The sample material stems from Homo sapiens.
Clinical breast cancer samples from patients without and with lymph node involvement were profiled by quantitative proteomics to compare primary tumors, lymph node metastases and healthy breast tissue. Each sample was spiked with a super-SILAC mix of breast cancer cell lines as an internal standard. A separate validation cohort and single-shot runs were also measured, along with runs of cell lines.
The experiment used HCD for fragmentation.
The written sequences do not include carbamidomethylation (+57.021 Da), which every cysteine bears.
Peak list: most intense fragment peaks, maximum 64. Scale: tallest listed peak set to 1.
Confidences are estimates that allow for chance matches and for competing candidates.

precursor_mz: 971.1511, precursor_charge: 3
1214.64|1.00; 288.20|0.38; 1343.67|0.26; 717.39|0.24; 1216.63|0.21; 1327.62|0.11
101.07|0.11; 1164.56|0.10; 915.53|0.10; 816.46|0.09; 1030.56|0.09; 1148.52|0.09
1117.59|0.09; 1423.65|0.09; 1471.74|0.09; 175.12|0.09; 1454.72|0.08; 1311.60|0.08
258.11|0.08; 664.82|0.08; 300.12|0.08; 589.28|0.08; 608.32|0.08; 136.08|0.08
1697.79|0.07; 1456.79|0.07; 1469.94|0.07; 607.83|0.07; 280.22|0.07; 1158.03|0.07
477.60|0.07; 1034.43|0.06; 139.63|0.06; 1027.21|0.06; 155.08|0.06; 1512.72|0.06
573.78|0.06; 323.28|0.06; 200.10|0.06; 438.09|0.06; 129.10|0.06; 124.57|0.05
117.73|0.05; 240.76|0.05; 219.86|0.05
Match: QAQSCPEHIIYIQEPSDVVNSLDLR
Estimated confidence: 99%
Lower-ranked matches: none found
PTMs: only the fixed ones
Formula: C125H199N35O43S
Explained intensity: 70%
Precursor neutral mass: 2910.431 Da
Order not shown by the fragments: Q1-A2, Q3-I10, N20-D23
Matched peaks: 175.12 y1, 288.20 y2, 717.39 y6, 816.46 y7, 915.53 y8, 1030.56 y9, 1117.59 y10, 1214.64 y11, 607.83 y11 2+, 1343.67 y12, 1471.74 y13, 200.10 b2, 1164.56 b10, 1327.62 b11, 1697.79 b14, 1454.72 y13-NH3, 1034.43 b9-NH3, 573.78 b10-H2O 2+, 1423.65 b12-NH3, 101.07 a1, 258.11 internal-QE, 300.12 internal-PSD, 136.08 imm Y, 608.32 y11 2+ 13C